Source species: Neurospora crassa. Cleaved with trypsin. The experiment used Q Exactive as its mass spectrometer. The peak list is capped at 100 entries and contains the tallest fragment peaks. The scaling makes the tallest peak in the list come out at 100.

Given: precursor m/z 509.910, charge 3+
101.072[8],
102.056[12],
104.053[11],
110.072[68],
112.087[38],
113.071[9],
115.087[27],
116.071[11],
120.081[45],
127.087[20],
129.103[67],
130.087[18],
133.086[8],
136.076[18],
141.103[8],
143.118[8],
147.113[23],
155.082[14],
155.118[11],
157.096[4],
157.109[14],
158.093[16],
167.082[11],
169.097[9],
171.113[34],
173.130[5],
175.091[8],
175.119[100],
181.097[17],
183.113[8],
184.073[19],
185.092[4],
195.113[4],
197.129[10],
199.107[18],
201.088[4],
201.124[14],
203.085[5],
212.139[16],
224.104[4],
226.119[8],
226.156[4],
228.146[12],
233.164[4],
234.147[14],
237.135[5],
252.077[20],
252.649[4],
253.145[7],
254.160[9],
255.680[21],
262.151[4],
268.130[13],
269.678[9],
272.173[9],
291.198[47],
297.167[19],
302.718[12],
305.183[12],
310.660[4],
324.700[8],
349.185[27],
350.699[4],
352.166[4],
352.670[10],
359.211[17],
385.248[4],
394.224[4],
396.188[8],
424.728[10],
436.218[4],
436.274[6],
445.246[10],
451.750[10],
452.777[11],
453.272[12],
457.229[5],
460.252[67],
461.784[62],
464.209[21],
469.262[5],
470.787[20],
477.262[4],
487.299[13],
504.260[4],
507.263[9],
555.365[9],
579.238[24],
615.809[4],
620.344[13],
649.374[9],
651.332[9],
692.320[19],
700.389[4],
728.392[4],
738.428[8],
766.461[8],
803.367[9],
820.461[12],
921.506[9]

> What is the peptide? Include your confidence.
{"RKAS(ph)LAELDDSSR": 0.98}

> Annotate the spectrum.
- immonium E, 102.056
- immonium R-NH3, 112.087
- y1-H2O+, 157.109
- y1-NH3+, 158.093
- y1+, 175.119
- y2+, 262.151
- b5-H3PO4++, 269.678
- y3+, 349.185
- y4+, 464.209
- y5+, 579.238
- y6+, 692.320
- b7-H3PO4+, 738.428

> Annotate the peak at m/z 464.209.
m/z 464.209: y4+, the last 4 residues (DSSR), charge 1+.

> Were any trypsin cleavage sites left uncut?
2 in total, after R1 and K2.

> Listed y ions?
y1, y2, y3, y4, y5 and y6.

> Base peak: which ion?
mz=175.119; ion=y1+; description=the last residue (R), charge 1+